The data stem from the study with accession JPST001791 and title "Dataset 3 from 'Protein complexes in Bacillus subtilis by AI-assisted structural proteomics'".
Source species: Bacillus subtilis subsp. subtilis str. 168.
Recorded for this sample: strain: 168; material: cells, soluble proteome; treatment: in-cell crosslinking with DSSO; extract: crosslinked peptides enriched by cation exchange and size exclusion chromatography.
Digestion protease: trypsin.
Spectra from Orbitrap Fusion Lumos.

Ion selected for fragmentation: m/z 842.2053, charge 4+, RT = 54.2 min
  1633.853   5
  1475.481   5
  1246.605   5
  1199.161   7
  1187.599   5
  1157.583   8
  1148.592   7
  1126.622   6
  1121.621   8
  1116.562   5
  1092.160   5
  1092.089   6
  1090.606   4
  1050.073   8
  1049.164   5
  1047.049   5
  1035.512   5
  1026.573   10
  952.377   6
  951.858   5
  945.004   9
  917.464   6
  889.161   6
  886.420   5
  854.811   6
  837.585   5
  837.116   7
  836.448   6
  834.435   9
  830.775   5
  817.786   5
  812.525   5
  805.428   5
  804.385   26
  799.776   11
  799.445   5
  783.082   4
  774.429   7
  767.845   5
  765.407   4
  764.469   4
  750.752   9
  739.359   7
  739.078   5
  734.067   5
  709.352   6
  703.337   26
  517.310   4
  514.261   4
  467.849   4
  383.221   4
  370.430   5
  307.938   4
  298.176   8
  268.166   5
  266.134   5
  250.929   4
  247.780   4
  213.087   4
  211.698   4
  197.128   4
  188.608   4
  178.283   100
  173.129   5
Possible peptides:
1. EALISHYEITVLTKPLLEQAAQLTGNDELR (confidence 60%)
Precursor neutral mass: 3364.792 Da
Peak labels: 514.261 = y4-H2O; 703.337 = y6; 750.752 = b20(3+); 774.429 = b21(3+); 804.385 = y7; 854.811 = b23(3+); 917.464 = y8; 1116.562 = y10; 1157.583 = b10; 1187.599 = y11